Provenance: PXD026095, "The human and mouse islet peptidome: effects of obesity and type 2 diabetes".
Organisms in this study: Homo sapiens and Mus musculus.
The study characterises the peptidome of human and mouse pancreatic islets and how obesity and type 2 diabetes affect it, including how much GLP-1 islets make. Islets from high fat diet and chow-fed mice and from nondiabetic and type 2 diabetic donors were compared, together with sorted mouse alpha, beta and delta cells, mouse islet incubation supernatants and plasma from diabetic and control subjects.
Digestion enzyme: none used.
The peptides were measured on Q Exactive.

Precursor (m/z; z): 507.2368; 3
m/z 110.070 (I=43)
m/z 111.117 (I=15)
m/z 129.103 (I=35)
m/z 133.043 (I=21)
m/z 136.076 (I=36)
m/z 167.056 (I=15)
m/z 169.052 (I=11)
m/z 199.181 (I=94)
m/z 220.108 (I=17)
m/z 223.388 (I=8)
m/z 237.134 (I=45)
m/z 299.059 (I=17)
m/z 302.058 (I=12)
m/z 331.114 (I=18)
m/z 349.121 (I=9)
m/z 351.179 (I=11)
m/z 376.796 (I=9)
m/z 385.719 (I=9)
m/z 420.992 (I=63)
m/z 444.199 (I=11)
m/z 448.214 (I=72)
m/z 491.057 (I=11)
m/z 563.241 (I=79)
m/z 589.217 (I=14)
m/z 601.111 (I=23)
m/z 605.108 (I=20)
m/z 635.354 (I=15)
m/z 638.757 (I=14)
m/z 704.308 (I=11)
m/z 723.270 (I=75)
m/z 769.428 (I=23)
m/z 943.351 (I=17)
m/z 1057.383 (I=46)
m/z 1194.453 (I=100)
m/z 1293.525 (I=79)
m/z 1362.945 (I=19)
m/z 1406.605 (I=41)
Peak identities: [(448.214, "y4"), (563.241, "y5 +D"), (723.270, "y6 +C[Carbamidomethyl]"), (943.351, "y8 +GY"), (1057.383, "y9 +N"), (1194.453, "y10 +H"), (1293.525, "y11 +V"), (1406.605, "y12 +I"), (589.217, "y10-17^2"), (638.757, "y11-17^2"), (199.181, "a2"), (237.134, "internal VH"), (110.070, "Imm-H"), (133.043, "Imm-C(cam)"), (136.076, "Imm-Y")]
Suggested sequence: LIVHNGYC[Carbamidomethyl]DGRSE
Est. probability: 0.99
Runners-up: none close
PTMs: carbamidomethylation on C8
Error: +0.0 ppm
Bonds covered: 8 of 12
Protein: Retinol-binding protein 4 (RBP4, P02753)
Protein positions: 185-197
Neutral mass: 1518.689 Da